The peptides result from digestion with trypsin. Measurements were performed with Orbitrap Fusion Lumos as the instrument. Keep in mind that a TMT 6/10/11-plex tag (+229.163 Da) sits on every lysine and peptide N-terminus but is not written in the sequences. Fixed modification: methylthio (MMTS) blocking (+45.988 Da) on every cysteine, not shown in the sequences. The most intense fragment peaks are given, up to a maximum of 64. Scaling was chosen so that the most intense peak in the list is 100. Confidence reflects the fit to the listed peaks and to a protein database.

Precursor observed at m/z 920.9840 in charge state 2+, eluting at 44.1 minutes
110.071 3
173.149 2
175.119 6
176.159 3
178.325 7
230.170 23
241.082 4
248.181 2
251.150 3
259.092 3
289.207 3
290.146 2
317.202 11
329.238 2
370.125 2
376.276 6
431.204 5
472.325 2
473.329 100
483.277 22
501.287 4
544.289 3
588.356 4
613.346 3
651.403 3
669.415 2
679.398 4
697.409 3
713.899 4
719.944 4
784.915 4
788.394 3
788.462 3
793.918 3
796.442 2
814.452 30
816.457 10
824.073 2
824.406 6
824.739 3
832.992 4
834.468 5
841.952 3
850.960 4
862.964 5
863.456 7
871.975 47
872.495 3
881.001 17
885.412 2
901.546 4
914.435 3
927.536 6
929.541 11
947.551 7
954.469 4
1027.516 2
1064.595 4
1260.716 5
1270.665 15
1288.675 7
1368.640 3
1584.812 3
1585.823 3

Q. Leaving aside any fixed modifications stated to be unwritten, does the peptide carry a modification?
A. The answer is yes: phosphorylation on S3.

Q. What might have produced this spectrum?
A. SPS[Phospho]PVHLPEDPK
ID confidence: 0.99

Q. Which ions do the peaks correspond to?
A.
  110.07 imm. H
  230.17 intact tag
  251.15 int HL
  289.21 a_1+
  317.20 b_1+
  376.28 y_1+
  473.33 y_2+
  483.28 b_3-H3PO4+
  588.36 y_3+
  679.40 b_5-H3PO4+
  713.90 y_11-H3PO4++
  796.44 y_5-H2O+
  814.45 y_5+
  816.46 b_6-H3PO4+
  914.44 b_6+
  927.54 y_6+
  929.54 b_7-H3PO4+
  1027.52 b_7+
  1064.60 y_7+
  1260.72 y_9+
  1270.67 b_10-H3PO4+
  1368.64 b_10+